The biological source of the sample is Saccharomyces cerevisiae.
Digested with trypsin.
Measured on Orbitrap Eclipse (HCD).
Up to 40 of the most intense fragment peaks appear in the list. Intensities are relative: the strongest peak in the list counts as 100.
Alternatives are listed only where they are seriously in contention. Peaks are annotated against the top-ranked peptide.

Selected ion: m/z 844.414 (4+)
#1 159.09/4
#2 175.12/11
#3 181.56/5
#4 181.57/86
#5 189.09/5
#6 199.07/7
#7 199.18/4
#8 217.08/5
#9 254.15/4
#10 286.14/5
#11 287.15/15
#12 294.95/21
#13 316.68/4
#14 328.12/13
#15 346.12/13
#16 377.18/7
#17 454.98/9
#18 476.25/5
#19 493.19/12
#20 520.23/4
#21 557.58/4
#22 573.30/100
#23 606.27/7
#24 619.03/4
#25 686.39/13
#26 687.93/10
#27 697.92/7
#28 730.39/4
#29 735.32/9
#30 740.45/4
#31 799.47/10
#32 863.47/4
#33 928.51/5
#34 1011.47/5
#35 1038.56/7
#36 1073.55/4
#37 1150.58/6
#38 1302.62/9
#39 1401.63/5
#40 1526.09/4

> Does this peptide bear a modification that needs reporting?
Yes, this peptide has acetylation on K17.

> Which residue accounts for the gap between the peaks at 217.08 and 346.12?
Gap 129.04: glutamate (E), residue mass 129.04.

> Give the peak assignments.
mz,ion
175.12,y1
377.18,y3
476.25,y4
573.30,y5
287.15,y5^2+
686.39,y6
799.47,y7
928.51,y8
1302.62,y12
217.08,b2
346.12,b3
493.19,b4
606.27,b5
735.32,b6
1011.47,b8
1401.63,b11
199.07,b2-H2O
328.12,b3-H2O
189.09,a2
286.14,internal K(+42.01)D

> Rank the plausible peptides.
DTEFIELYENFLSTTVK(+42.01)DDGSELLPVSDR
Confidence: almost certain

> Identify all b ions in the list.
b2, b3, b4, b5, b6, b8 and b11.

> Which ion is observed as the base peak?
That peak, m/z 573.30, is y5: the last 5 residues (PVSDR), charge 1+.

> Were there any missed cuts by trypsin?
Missed sites: 0.

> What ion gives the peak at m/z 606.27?
The peak at m/z 606.27 belongs to b5, i.e. the first 5 residues (DTEFI), charge 1+.